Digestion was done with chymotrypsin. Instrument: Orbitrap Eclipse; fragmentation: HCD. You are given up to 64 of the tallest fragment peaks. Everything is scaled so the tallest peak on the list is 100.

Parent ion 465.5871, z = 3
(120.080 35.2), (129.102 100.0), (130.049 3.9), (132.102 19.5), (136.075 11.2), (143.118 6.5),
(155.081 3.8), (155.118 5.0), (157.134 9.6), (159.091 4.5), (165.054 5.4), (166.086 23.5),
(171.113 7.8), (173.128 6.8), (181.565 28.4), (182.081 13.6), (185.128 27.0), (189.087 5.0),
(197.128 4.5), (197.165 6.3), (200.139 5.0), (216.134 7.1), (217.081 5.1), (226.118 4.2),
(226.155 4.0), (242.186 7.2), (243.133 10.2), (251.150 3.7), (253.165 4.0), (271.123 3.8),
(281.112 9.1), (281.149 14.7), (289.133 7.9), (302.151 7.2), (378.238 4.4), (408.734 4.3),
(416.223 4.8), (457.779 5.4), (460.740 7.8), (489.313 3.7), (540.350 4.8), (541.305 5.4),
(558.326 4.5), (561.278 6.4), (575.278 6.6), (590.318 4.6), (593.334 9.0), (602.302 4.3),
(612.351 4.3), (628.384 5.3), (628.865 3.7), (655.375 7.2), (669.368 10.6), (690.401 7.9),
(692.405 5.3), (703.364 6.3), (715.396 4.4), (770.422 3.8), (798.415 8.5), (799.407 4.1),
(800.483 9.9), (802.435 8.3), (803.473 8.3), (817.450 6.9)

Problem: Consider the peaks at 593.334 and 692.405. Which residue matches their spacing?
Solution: Delta = 99.071; match: valine (V) (residue mass 99.068).

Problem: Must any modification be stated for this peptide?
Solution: Yes - carbamidomethylation on C3.

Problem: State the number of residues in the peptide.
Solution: Residue count: 13.

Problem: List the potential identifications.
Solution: SKC(cam)KGAAVKLADF [99%]

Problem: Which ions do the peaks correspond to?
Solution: 166.086 y1, 281.112 y2, 593.334 y5, 692.405 y6, 590.318 y11^2, 216.134 b2, 561.278 b5, 281.149 b5^2, 703.364 b7, 802.435 b8, 817.450 y8-NH3, 408.734 y8-H2O^2, 120.080 Imm-F

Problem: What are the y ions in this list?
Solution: y1, y2, y5, y6 and y11.

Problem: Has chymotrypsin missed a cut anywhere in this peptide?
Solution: 1 altogether: after L10.

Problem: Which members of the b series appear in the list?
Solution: b2, b5, b7 and b8.